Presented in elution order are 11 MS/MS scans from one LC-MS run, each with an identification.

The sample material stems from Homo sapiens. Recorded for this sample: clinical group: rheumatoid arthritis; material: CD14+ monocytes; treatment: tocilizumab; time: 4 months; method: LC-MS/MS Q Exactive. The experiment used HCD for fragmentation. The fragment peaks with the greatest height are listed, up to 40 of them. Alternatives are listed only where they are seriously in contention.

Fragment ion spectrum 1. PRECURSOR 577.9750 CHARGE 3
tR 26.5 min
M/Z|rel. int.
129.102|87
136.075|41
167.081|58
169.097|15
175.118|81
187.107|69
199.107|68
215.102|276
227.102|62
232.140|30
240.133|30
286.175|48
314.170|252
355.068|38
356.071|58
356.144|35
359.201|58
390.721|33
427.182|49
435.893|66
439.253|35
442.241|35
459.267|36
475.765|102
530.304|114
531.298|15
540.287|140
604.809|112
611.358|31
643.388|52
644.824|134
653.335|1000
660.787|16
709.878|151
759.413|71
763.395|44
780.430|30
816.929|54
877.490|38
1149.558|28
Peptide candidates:
1) VDVLPEEAVGHARPSR (99%)
Chemical formula: C74H122N24O24 | Precursor error: -1.9 ppm | Matched intensity: 77% | Taxon: Homo sapiens
Annotated peaks:
y1	175.118
a2	187.107
int(PE-CO)	199.107
b2	215.102
int(PE)	227.102
a3	286.175
b3	314.170
int(PEE)	356.144
y3	359.201
int(PEEA)	427.182
int(VLPE)	439.253
y9 2+	475.765
y10 2+	540.287
y11 2+	604.809
y12-NH3 2+	644.824
y12 2+	653.335
y13 2+	709.878
y14 2+	759.413
y7-NH3	763.395
y15 2+	816.929

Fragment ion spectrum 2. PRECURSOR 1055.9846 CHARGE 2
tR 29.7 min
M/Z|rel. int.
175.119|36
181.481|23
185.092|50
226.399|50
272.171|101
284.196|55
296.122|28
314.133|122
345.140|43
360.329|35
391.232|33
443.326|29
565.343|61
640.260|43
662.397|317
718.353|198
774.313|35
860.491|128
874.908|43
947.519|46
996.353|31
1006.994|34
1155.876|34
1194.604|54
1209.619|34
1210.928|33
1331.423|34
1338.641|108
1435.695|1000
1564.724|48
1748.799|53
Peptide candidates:
1) TSSSPSEPGSSC[+57.0215]SPTPPPVPR (99%)
Chemical formula: C87H139N25O34S | Precursor error: -4.3 ppm | Matched intensity: 84% | Taxon: Homo sapiens
Annotated peaks:
y1	175.119
int(SP)	185.092
y2	272.171
int(PSE-H2O)	296.122
int(PSE)	314.133
b4-H2O	345.140
int(PPPV)	391.232
y5	565.343
y6	662.397
y14 2+	718.353
y8	860.491
y17 2+	874.908
y9	947.519
y11	1194.604
y13	1338.641
y14	1435.695
y15	1564.724
y17	1748.799

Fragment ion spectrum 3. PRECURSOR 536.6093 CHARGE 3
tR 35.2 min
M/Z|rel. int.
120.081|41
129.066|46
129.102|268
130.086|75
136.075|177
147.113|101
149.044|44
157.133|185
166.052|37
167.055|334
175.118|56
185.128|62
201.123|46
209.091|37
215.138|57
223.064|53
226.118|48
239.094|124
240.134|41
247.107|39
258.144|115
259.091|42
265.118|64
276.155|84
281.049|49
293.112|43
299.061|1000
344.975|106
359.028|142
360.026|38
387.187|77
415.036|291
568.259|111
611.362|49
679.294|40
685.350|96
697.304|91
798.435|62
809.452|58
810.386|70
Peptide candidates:
1) ALNKEELLEYEEK (99%)
Chemical formula: C71H114N16O26 | Precursor error: -1.8 ppm | Matched intensity: 36% | Taxon: Homo sapiens
Annotated peaks:
y1-H2O	129.102
y1-NH3	130.086
imm. Y	136.075
y1	147.113
a2	157.133
b2	185.128
y2-H2O	258.144
y2	276.155
y3-H2O	387.187
y4	568.259
y5-H2O	679.294
b6	685.350
y5	697.304
b7	798.435
y6	810.386

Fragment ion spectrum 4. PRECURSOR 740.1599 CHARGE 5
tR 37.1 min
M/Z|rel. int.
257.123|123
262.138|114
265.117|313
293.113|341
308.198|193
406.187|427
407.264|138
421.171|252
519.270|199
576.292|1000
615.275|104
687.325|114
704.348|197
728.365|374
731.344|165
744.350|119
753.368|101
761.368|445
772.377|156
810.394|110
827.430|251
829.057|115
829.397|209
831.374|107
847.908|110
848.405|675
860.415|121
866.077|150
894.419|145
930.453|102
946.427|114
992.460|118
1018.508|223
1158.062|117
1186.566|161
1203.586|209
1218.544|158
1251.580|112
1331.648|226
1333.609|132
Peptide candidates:
1) YEQPPLVQQQGAGSEHIDHHIQGQGLSGQGLC[+57.0215]AR via the M+1 peak (90%)
Chemical formula: C156H243N51O52S | Matched intensity: 78% | Taxon: Homo sapiens
Annotated peaks:
int(QQ)	257.123
a2	265.117
b2	293.113
int(PPL)	308.198
y3	406.187
int(PPLV)	407.264
b3	421.171
y4	519.270
y5	576.292
b5	615.275
y6-NH3	687.325
y6	704.348
b6	728.365
y7-NH3	744.350
y7	761.368
b7-NH3	810.394
b7	827.430
y24 3+	829.057
y24 3+ isotope	829.397
y8-NH3	831.374
y8	848.405
y10	1018.508
y12-NH3	1186.566
y12	1203.586
y13	1331.648

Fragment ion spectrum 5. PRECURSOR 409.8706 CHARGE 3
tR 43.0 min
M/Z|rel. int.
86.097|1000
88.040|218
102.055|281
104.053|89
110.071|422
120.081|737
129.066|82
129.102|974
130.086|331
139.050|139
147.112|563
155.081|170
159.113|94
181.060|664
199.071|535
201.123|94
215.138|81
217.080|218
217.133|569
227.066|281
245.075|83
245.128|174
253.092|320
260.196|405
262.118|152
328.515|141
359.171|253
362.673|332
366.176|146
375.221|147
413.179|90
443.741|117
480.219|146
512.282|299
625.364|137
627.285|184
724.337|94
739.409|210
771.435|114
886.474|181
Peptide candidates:
1) EDPFNIHDLK (99%)
Chemical formula: C55H82N14O18 | Precursor error: -2.6 ppm | Matched intensity: 76% | Taxon: Homo sapiens
Annotated peaks:
imm. L/I	86.097
imm. D	88.040
a1	102.055
imm. H	110.071
imm. F	120.081
y1-H2O	129.102
y1-NH3	130.086
y1	147.112
a2	217.080
int(PF-CO)	217.133
b2-H2O	227.066
b2	245.075
int(PF)	245.128
int(HD)	253.092
y2	260.196
int(FN)	262.118
y8 3+	328.515
int(PFN)	359.171
int(IHD)	366.176
y3	375.221
y7 2+	443.741
int(NIHD)	480.219
y4	512.282
y5	625.364
int(PFNIHD)	724.337
y6	739.409
y7	886.474

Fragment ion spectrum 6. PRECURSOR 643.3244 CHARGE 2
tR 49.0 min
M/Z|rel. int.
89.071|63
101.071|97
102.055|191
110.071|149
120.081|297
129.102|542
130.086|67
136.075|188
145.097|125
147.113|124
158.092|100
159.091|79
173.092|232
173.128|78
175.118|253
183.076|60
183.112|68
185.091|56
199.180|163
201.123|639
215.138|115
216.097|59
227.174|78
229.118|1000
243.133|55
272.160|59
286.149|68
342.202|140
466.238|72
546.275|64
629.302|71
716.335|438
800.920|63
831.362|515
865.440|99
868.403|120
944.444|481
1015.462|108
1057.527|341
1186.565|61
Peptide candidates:
1) VEILDSYYQR (99%)
Chemical formula: C58H88N14O19 | Precursor error: -0.6 ppm | Matched intensity: 67% | Taxon: Homo sapiens
Annotated peaks:
imm. Q	101.071
imm. E	102.055
imm. Y	136.075
y1-NH3	158.092
y1	175.118
int(IL-CO)	199.180
a2	201.123
int(EI-CO)	215.138
int(IL)	227.174
b2	229.118
int(EI)	243.133
y2-NH3	286.149
b3	342.202
y3	466.238
y4	629.302
y5	716.335
y6	831.362
y7	944.444
y8	1057.527
y9	1186.565

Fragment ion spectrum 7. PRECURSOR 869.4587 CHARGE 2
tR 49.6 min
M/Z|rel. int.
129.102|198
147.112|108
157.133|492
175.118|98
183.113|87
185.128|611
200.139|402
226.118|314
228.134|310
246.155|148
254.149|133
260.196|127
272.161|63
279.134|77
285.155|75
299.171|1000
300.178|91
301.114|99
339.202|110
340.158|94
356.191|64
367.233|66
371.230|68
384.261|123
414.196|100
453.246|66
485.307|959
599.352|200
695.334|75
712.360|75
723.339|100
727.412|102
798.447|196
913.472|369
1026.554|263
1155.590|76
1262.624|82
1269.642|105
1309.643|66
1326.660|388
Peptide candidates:
1) ALNIGNEIDAQNPQIK (99%)
Chemical formula: C74H124N22O26 | Precursor error: -1.6 ppm | Matched intensity: 86% | Taxon: Homo sapiens
Annotated peaks:
y1-H2O	129.102
y1	147.112
a2	157.133
b2	185.128
int(LN-CO)	200.139
int(PQ)	226.118
int(LN)	228.134
y2	260.196
int(NIG)	285.155
b3	299.171
int(GNE)	301.114
int(PQI)	339.202
int(QNP)	340.158
y3-NH3	371.230
int(IGNE)	414.196
int(NPQI)	453.246
y4	485.307
y5	599.352
b7-NH3	695.334
b7	712.360
y6	727.412
y7	798.447
y8	913.472
y9	1026.554
y10	1155.590
y11	1269.642
y12-NH3	1309.643
y12	1326.660

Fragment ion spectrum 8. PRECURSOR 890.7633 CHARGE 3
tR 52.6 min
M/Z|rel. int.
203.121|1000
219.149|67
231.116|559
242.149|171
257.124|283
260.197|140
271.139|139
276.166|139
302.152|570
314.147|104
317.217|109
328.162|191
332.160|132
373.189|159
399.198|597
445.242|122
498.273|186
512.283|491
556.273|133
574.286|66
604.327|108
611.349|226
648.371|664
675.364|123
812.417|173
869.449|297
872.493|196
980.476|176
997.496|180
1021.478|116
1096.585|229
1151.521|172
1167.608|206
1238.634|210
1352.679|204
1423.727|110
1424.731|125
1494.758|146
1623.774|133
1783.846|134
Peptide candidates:
1) MVAAATNNLC[+57.0215]EAANAAVQGHASQEKL via the M+1 peak (90%)
Chemical formula: C109H181N35O39S2 | Matched intensity: 59% | Taxon: Homo sapiens
Annotated peaks:
a2	203.121
b2	231.116
int(VAA)	242.149
int(AAN)	257.124
y2	260.197
b3	302.152
int(AANA)	328.162
b4	373.189
y5	604.327
y6	675.364
y7	812.417
y8	869.449
y9-NH3	980.476
y9	997.496
y10	1096.585
y11	1167.608
y12	1238.634
y13	1352.679
y14	1423.727
y14 isotope	1424.731
y15	1494.758
y17	1783.846

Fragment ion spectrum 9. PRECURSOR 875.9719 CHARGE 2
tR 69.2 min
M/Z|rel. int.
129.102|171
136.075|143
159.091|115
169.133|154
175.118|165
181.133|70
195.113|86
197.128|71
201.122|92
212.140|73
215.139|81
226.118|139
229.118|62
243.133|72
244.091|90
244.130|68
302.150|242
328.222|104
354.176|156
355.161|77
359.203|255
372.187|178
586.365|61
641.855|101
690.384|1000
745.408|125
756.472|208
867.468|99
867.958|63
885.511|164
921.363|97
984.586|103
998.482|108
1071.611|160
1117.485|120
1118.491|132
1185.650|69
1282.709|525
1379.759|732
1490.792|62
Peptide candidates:
1) KDQPPNSVEGLLNALR (99%)
Chemical formula: C75H127N23O25 | Precursor error: -4.6 ppm | Matched intensity: 69% | Taxon: Homo sapiens
Annotated peaks:
y1	175.118
int(PP)	195.113
int(VE-CO)	201.122
b2-H2O	226.118
int(VE)	229.118
int(DQ)	244.091
b2	244.130
b3-H2O	354.176
b3-NH3	355.161
b3	372.187
y5	586.365
y12 2+	641.855
y13 2+	690.384
y14-H2O 2+	745.408
y7	756.472
parent-NH3 2+	867.468
y8	885.511
y9	984.586
y10	1071.611
y11	1185.650
y12	1282.709
y13	1379.759
y14-NH3	1490.792

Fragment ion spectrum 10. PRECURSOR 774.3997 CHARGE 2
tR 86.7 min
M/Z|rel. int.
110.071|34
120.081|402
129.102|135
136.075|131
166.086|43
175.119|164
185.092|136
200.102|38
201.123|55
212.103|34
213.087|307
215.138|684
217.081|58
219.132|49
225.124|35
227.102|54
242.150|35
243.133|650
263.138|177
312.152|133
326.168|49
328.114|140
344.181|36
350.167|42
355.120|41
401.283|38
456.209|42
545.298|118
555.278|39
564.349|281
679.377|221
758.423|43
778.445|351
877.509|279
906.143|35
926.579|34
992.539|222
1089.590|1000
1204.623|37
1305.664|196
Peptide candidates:
1) LETDPDVVDYLLR (99%)
Chemical formula: C69H110N16O24 | Precursor error: -2.0 ppm | Matched intensity: 78% | Taxon: Homo sapiens
Annotated peaks:
imm. Y	136.075
y1	175.119
int(DP-CO)	185.092
int(DP)	213.087
a2	215.138
int(TD)	217.081
b2-H2O	225.124
b2	243.133
b3-H2O	326.168
int(DPD)	328.114
b3	344.181
y3	401.283
y9 2+	545.298
y4	564.349
y5	679.377
y6	778.445
y7	877.509
y8	992.539
y9	1089.590
y10	1204.623
y11	1305.664

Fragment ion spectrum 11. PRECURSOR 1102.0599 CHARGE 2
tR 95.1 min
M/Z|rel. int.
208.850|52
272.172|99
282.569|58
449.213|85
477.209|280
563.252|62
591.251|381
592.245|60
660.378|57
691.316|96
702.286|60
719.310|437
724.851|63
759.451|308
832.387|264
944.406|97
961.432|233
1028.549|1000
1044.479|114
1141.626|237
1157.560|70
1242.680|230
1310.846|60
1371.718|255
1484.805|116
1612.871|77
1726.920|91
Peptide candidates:
1) [-17.0265]-QLDHNQLETLPGDVFGALPR (99%)
Chemical formula: C98H151N27O31 | Precursor error: -0.8 ppm | Matched intensity: 94% | Taxon: Homo sapiens
Annotated peaks:
y2	272.172
a4	449.213
b4	477.209
a5	563.252
b5	591.251
y6	660.378
a6	691.316
b6-NH3	702.286
b6	719.310
y7	759.451
b7	832.387
b8-NH3	944.406
b8	961.432
y10	1028.549
b9-H2O	1044.479
y11	1141.626
b10-H2O	1157.560
y12	1242.680
y13	1371.718
y14	1484.805
y15	1612.871
y16	1726.920